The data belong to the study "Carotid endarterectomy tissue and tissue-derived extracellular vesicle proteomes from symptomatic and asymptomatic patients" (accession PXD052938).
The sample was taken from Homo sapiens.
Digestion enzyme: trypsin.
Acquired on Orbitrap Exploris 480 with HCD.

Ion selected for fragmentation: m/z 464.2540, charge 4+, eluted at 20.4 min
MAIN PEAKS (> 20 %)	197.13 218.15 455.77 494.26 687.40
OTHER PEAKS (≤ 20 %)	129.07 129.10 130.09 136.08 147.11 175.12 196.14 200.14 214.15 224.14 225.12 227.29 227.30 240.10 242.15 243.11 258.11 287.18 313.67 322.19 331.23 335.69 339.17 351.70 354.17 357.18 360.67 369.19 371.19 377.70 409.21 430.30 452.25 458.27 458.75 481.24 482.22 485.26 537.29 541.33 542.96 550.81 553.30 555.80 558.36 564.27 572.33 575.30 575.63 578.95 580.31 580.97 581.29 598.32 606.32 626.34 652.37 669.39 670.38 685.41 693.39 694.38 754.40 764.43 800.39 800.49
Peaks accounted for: y1 175.12, y4^2 287.18, y5^2 351.70, y6^2 409.21, y7^2 458.75, y8^2 494.26, y9^2 550.81, y13^3 542.96, y14^3 580.97, b5 626.34, b5^2 313.67, b6 754.40, b6^2 377.70, y6-NH3 800.39, y8-H2O^2 485.26, y10-NH3^2 606.32, b6-NH3^2 369.19, a2 200.14
Plausible peptides:
- LNRQNQIAVDEIRER | firm
Molecular formula: C76H132N28O26
Error: +0.1 ppm
Intensity explained: 17%
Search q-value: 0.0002
Precursor neutral mass: 1852.987 Da